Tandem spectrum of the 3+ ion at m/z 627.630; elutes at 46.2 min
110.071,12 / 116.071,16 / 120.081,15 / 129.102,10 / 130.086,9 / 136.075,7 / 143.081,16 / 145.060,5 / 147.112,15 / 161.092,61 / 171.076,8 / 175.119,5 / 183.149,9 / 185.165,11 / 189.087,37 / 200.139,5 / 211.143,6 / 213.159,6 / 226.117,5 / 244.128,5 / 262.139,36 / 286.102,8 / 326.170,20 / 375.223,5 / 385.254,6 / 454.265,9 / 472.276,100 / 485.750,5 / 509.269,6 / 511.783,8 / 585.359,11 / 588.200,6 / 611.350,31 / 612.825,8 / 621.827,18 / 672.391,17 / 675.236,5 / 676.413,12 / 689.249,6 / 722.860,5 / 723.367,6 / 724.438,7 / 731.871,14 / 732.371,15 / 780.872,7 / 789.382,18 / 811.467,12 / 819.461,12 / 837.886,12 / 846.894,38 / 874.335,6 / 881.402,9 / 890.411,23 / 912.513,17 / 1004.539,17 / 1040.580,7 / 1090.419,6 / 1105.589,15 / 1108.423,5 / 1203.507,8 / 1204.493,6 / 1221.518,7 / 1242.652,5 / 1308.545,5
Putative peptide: TSDN(+0.98)GYHTGQFSLPIDK (90%)
Mods: deamidation on N4
Elemental formula: C82H121N21O30
Calculated monoisotopic mass: 1879.8588 Da
Share of listed intensity explained: 72%
Taxon: Homo sapiens
Neutral mass: 1879.868 Da
Order not fixed by the main ion series: G5-Y6, G9-Q10
Fragment annotation:
472.276,y4
161.092,a2
846.894,y15^2+
189.087,b2
262.139,y2
890.411,y16^2+
326.170,int(PID)
621.827,y11^2+
789.382,y14^2+
1004.539,y9
672.391,y6
147.112,y1
1105.589,y10
732.371,y13^2+ M+1
120.081,imm F
731.871,y13^2+
819.461,y7
110.071,imm H
837.886,y15-H2O^2+
585.359,y5
129.102,y1-H2O
881.402,y16-H2O^2+
454.265,y4-H2O
130.086,y1-NH3
183.149,int(LP-CO)
612.825,y11-H2O^2+
286.102,b3-H2O
171.076,b2-H2O
780.872,y14-NH3^2+
136.075,imm Y
723.367,y13-H2O^2+ M+1
211.143,int(LP)
722.860,y13-H2O^2+
1242.652,y11
375.223,y3
244.128,y2-H2O

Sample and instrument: Organism(s): Homo sapiens. Fragmented using HCD.